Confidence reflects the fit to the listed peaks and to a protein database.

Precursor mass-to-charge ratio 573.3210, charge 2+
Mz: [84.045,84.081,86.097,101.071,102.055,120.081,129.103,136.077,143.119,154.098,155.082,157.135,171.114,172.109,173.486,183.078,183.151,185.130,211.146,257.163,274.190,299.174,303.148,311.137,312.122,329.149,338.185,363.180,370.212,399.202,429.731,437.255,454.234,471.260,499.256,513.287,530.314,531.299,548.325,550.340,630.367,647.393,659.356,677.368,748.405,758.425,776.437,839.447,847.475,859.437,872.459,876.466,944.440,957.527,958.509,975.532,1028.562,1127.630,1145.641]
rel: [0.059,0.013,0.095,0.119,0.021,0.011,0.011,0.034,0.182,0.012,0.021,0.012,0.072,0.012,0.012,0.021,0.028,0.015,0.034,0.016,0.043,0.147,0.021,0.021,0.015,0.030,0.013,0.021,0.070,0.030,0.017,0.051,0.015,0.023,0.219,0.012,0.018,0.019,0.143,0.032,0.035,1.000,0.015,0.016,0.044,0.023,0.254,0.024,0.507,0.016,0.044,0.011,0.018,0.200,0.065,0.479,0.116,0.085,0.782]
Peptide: GIQAEPLYRV 99%
Monoisotopic mass: 1144.6241 Da
Cleavages seen: 8 of 9
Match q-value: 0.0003
Species: Homo sapiens
Neutral mass: 1144.627 Da
Order not fixed by the main ion series: G1-I2
Fragment matches: y2 (274.190), y3 (437.255), y4 (550.340), y5 (647.393), y6 (776.437), y7 (847.475), y8 (975.532), b2 (171.114), b3 (299.174), b4 (370.212), b5 (499.256), b8 (872.459), b9 (1028.562), y2-NH3 (257.163), y5-NH3 (630.367), y6-H2O (758.425), y8-H2O (957.527), y8-NH3 (958.509), a2 (143.119), a5 (471.260), parent (1145.641), int. PL-CO (183.151), int. PL (211.146), int. QAE-H2O (311.137), int. QAE (329.149), int. PLYR (530.314), imm E-H2O (84.045), imm L/I (86.097), imm Q (101.071), imm E (102.055), imm Y (136.077)

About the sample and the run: The biological material was derived from Homo sapiens. No protease step here; the peptides were measured undigested. Instrument: Orbitrap Fusion.